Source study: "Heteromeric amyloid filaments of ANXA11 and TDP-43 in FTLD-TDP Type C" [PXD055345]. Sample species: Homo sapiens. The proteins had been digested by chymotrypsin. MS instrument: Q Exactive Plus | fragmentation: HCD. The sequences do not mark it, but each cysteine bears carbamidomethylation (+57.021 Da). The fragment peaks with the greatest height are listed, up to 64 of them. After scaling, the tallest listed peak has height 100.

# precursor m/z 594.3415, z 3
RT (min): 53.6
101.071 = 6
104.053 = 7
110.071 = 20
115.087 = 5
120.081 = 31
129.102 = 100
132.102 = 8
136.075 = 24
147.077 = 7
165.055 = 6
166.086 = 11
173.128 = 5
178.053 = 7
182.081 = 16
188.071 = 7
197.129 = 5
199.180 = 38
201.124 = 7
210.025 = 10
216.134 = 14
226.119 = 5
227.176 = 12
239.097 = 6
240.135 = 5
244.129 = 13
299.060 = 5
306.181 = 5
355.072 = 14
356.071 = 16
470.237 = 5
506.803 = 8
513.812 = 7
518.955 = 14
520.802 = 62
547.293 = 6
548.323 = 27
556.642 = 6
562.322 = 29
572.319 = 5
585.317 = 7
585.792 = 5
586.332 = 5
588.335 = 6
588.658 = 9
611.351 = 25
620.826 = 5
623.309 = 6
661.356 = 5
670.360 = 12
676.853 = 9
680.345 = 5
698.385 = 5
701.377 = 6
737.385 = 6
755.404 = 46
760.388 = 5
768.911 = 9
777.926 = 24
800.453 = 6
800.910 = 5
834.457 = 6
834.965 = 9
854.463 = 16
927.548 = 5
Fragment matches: y1 132.10 | a2 199.18 | internal-VGS-H2O 226.12 | b2 227.18 | internal-VGS 244.13 | y5^2+ 306.18 | internal-SPER 470.24 | b9^2+ 513.81 | y14^3+ 518.96 | y10-H2O^2+ 547.29 | precursor-H2O^3+ 588.34 | precursor-NH3^3+ 588.66 | y5 611.35 | y11^2+ 620.83 | y12-H2O^2+ 661.36 | y12^2+ 670.36 | y6 698.39 | y7-H2O 737.39 | y7 755.40 | y14-H2O^2+ 768.91 | y14^2+ 777.93 | y15^2+ 834.46 | y15^2+ M+1 834.97 | y8 854.46 | b8 927.55
Possible peptides:
1. LLSKVEEKVGSPERPL [high]
PTMs: none; Formula: C79H137N21O25; Precursor error: -3.8 ppm; Explained intensity: 36%; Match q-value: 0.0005; Order not shown by the fragments: S3-K4, E6-K8, P12-P15